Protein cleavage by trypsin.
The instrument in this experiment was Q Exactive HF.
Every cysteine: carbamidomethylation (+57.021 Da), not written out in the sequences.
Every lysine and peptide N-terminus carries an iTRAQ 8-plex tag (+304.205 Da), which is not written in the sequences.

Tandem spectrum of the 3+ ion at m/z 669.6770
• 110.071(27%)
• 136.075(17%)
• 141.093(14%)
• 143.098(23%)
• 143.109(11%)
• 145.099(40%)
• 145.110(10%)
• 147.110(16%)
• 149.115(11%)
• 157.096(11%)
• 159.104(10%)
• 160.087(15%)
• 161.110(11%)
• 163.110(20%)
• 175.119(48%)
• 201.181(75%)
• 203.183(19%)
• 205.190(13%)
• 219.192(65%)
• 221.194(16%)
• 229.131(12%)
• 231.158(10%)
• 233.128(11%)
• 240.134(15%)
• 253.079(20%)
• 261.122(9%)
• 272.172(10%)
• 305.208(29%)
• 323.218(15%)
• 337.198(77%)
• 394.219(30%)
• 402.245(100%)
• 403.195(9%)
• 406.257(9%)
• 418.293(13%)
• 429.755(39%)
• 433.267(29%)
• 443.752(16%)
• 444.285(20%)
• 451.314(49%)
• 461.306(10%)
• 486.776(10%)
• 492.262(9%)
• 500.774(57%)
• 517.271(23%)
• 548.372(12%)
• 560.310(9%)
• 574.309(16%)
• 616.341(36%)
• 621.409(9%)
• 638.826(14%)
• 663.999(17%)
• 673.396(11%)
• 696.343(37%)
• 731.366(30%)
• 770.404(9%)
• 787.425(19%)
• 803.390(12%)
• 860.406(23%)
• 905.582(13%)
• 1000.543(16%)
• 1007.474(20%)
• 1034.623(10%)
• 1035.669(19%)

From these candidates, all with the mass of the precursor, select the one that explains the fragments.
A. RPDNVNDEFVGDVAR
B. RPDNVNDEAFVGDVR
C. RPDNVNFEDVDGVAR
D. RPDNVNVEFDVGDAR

C, sequence RPDNVNFEDVDGVAR. Matching b and y ions: 14 for A, 11 for B, 20 for C and 12 for D.

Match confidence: 99%
Assigned peaks:
157.10	int GV
175.12	y1
229.13	y2-NH3
231.16	b1^2+
305.21	cleaved tag
337.20	b3^2+
394.22	b4^2+
402.25	y4
443.75	b5^2+
461.31	b1
492.26	b6-NH3^2+
500.77	b6^2+
517.27	y5
574.31	b7^2+
616.34	y6
638.83	b8^2+
664.00	precursor-NH3^3+
673.40	b3
696.34	b9^2+
731.37	y7
770.40	b4-NH3
787.43	b4
803.39	b11^2+
860.41	y8
1000.54	b6
1007.47	y9